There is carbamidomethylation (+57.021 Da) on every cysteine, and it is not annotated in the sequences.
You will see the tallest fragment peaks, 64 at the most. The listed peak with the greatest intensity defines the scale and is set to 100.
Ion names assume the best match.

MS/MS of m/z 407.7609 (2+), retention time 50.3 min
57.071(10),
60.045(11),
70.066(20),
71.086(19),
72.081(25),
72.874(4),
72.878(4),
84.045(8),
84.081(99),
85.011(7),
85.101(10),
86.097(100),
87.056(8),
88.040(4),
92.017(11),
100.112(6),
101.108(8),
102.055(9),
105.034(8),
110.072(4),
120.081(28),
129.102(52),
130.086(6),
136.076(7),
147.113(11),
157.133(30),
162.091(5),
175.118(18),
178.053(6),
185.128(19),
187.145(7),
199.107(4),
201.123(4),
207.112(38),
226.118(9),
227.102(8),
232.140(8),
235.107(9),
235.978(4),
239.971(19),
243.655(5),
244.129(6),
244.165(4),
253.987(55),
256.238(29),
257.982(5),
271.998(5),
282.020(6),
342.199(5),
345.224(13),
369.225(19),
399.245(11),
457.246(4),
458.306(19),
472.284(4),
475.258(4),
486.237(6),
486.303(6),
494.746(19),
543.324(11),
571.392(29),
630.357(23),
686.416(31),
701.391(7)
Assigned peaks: y1 +R 175.118 | y2 +G 232.140 | y3 +I 345.224 | y4 +L 458.306 | y5 +L 571.392 | y6 +D 686.416 | b2 +KD 244.129 | b2-H2O 226.118 | b2-NH3 227.102 | a1 101.108 | p-NH3++ 399.245 | DLL internal 342.199 | Imm-K-NH3 84.081 | Imm-L/I 86.097 | Imm-D 88.040
Interpretation: KDLLIGR (prob. 99%)
Mass error: +0.0 ppm
Cleavages seen: 6 of 6
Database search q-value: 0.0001
Protein: RalA-binding protein 1 (Rlip, Q9VDG2)
Protein's organism: Drosophila melanogaster

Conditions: Source organism: Drosophila melanogaster. Whole flies lysed, anti-GFP immunoprecipitation (uMACS), methanol/ammonium acetate precipitation, reduction-alkylation, trypsin digestion; nanoLC C18 reversed-phase, Q Exactive Plus, positive mode DDA, HCD; spectral counting. Experimental condition: material: whole adult flies; extract: anti-GFP immunoprecipitate. Proteins were digested with trypsin.